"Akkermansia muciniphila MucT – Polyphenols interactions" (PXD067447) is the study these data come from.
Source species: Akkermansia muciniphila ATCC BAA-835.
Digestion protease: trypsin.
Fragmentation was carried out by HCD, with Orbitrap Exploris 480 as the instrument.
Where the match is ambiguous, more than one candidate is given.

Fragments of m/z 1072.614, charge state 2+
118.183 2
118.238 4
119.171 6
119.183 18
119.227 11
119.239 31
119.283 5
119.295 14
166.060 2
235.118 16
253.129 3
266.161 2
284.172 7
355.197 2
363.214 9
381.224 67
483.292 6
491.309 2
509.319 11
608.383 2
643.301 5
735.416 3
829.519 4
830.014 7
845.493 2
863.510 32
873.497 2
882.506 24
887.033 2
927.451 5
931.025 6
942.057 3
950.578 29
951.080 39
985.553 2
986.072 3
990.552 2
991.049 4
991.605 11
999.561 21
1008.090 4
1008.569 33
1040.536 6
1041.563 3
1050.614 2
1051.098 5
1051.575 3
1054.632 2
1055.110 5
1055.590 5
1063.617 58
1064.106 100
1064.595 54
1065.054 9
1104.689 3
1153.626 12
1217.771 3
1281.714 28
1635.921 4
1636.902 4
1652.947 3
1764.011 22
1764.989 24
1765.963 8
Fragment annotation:
284.17,y2 +HK
381.22,y3 +P
509.32,y4 +K
608.38,y5 +V
863.51,y8 +PGT
991.61,y9 +K
1104.69,y10 +I
1217.77,y11 +I
829.52,y15^2
950.58,y17^2 +IE
1008.09,y18^2 +D
643.30,b5
927.45,b8 +GQV
1040.54,b9 +I
1153.63,b10 +I
1281.71,b11 +K
1635.92,b15
1764.01,b16 +K
882.51,b16^2
931.03,b17^2 +P
999.56,b18^2 +H
266.16,y2-H2O
363.21,y3-H2O
491.31,y4-H2O
845.49,y8-H2O
942.06,y17-NH3^2
873.50,b16-H2O^2
990.55,b18-H2O^2
991.05,b18-NH3^2
1063.62,p-H2O^2
1064.11,p-NH3^2
235.12,internal PH
355.20,internal PGTV
483.29,internal PGTVK
830.01,y15^2 isotope
951.08,y17^2 isotope
Leading candidate: EDIERGQVIIKPGTVKPHK, 99%
Modifications: none; Chemical formula: C95H162N28O28; Calculated mass: 2143.2113 Da; Explained intensity: 68%; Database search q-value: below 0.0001; Source protein: Elongation factor Tu (tuf, B2UQY9); Protein positions: 285-303; Organism: Akkermansia muciniphila; Neutral mass: 2143.213 Da; Order not fixed by the main ion series: I3-E4, G6-V8, P12-T14